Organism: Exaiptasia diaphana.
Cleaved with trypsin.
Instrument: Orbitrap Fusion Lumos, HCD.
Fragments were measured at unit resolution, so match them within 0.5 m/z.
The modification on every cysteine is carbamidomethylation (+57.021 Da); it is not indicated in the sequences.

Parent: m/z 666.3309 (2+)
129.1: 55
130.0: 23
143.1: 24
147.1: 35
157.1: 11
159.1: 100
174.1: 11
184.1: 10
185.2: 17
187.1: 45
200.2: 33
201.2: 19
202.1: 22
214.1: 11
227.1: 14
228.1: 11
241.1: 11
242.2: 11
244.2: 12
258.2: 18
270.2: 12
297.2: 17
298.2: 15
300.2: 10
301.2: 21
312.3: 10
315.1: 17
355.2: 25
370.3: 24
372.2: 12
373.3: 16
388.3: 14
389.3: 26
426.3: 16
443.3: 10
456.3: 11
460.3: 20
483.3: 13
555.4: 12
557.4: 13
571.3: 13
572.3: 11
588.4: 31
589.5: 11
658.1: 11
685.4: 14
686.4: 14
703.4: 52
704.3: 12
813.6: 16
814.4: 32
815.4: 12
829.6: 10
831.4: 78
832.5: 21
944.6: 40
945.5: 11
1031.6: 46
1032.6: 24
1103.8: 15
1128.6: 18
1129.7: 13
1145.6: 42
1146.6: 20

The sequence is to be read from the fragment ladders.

The precursor, m/z 666.3309 with charge state 2+, has neutral mass 1330.647 Da.

y series, C-terminal end first, starting from the mass of water plus a proton (19.018):
y1 147.1: +128.1 = K/Q
y3 389.3: +242.2 = a gap that fits E + L/I, or K/Q + N (order open)
y4 460.3: +71.0 = A
y5 588.4: +128.1 = K/Q
y6 703.4: +115.0 = D
y7 831.4: +128.0 = K/Q
y8 944.6: +113.2 = L/I
y9 1031.6: +87.0 = S
y10 1145.6: +114.0 = N
Between the last y ion and the whole peptide (MH+): 186.1 = a gap that fits W, or A + D, or E + G, or S + V (order open)

b ions in order from the N-terminus, measured from a proton (1.007):
b(n) 187.1: +186.1 = a gap that fits W, or A + D, or E + G, or S + V (order open)
b(n) 301.2: +114.1 = N
b(n) 388.3: +87.1 = S

Result: (186.1 Da)NSL(K/Q)D(K/Q)A(242.2 Da)(K/Q), incomplete where a mass is shown. L stands for leucine or isoleucine, which have the same mass.

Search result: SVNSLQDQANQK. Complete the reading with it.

186.1 Da is SV, whose residues add up to 186.100.
242.2 Da is NQ, whose residues add up to 242.102.
The whole peptide comes to 1330.648 Da, against 1330.647 measured.

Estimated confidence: 0.99
Peak assignments: [(129.1, "y_1-H2O"), (147.1, "y_1"), (159.1, "a_2"), (187.1, "b_2"), (258.2, "y_2-NH3"), (301.2, "b_3"), (370.3, "b_4-H2O"), (372.2, "y_3-NH3"), (388.3, "b_4"), (389.3, "y_3"), (443.3, "y_4-NH3"), (460.3, "y_4"), (483.3, "b_5-H2O"), (571.3, "y_5-NH3"), (588.4, "y_5"), (589.5, "y_5 isotope"), (685.4, "y_6-H2O"), (703.4, "y_6"), (704.3, "y_6 isotope"), (814.4, "y_7-NH3"), (815.4, "y_7-NH3 isotope"), (831.4, "y_7"), (832.5, "y_7 isotope"), (944.6, "y_8"), (945.5, "y_8 isotope"), (1031.6, "y_9"), (1032.6, "y_9 isotope"), (1128.6, "y_10-NH3"), (1129.7, "y_10-NH3 isotope"), (1145.6, "y_10"), (1146.6, "y_10 isotope")]